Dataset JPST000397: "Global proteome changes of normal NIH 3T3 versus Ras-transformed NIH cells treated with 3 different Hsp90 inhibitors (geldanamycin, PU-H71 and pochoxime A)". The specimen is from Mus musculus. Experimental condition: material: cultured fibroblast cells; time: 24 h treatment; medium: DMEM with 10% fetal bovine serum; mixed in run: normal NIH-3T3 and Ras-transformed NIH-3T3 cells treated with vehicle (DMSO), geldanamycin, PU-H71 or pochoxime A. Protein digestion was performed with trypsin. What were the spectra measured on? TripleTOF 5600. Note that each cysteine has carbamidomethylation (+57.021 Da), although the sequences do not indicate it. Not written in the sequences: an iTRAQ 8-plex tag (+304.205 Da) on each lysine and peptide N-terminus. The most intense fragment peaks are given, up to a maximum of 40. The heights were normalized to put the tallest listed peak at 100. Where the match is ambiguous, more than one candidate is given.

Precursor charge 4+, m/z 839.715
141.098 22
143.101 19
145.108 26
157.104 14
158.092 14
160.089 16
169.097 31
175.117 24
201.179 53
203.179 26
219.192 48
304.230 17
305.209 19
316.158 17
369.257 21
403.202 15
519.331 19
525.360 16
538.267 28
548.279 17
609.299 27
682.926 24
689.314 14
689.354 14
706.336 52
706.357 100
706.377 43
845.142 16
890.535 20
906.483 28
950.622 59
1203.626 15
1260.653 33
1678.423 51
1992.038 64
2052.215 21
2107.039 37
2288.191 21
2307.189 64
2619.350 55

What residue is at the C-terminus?
Arginine, written R.

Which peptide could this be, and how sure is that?
KVNVTVDYIRPASPATETVPAFSER
Estimated confidence: 99%

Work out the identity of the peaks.
y6+ at 706.36 | y21+ at 2307.19 | y18+ at 1992.04 | b3+ at 950.62 | y24+ at 2619.35 | y19+ at 2107.04 | y23++ at 1260.65 | int. PA at 169.10 | y4+ at 538.27 | y8+ at 906.48 | y5+ at 609.30 | b7++ at 682.93 | y1+ at 175.12 | b13+ at 2052.22 | b1++ at 369.26 | b10-NH3++ at 890.54 | b4++ at 525.36 | y22++ at 1203.63 | int. PAFS at 403.20 | y1-NH3+ at 158.09 | y6-NH3+ at 689.31

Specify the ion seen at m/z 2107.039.
Peak m/z 2107.039 -> y19+: the last 19 residues (DYIRPASPATETVPAFSER), charge 1+.

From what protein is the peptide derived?
Staphylococcal nuclease domain-containing protein 1 (Snd1, Q78PY7), residues 414 to 438.